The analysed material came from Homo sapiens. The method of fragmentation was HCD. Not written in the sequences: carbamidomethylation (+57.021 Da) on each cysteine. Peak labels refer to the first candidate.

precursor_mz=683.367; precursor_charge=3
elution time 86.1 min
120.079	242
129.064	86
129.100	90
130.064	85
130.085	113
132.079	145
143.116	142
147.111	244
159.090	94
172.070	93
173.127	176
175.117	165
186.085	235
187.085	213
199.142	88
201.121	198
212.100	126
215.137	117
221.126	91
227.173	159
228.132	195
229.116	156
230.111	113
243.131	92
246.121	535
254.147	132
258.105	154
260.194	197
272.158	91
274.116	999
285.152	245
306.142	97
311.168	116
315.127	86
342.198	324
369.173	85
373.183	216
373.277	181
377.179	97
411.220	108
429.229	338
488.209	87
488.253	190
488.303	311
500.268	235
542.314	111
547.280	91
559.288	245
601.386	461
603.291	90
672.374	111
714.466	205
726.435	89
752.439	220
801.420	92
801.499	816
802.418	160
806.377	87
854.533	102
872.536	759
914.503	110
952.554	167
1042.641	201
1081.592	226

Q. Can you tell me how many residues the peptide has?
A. Residue count: 19.

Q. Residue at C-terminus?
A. K (lysine).

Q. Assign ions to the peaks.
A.
147.111	y1
260.194	y2
373.277	y3
488.303	y4
601.386	y5
714.466	y6
801.499	y7
872.536	y8
1042.641	y10
274.116	b2
373.183	b3
806.377	b7
129.100	y1-H2O
130.085	y1-NH3
854.533	y8-H2O
246.121	a2
129.064	int(GA)
173.127	int(SL-CO)
201.121	int(SL)
212.100	int(QT-H2O)
227.173	int(LL)
228.132	int(VQ)
229.116	int(LD)
230.111	int(QT)
254.147	int(LAS-H2O)
258.105	int(GAE)
272.158	int(LAS)
306.142	int(TFG)
315.127	int(GAEG)
342.198	int(LLD)
377.179	int(QTF)
429.229	int(SLLD)
120.079	imm F
159.090	imm W

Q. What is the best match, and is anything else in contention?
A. SWVQTFGAEGLASLLDILK, 90%

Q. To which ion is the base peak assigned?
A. m/z 274.116 = b2; the first 2 residues (SW), charge 1+.

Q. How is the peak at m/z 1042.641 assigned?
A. The peak at m/z 1042.641 belongs to y10, i.e. the last 10 residues (GLASLLDILK), charge 1+.

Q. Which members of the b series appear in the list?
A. b2, b3 and b7.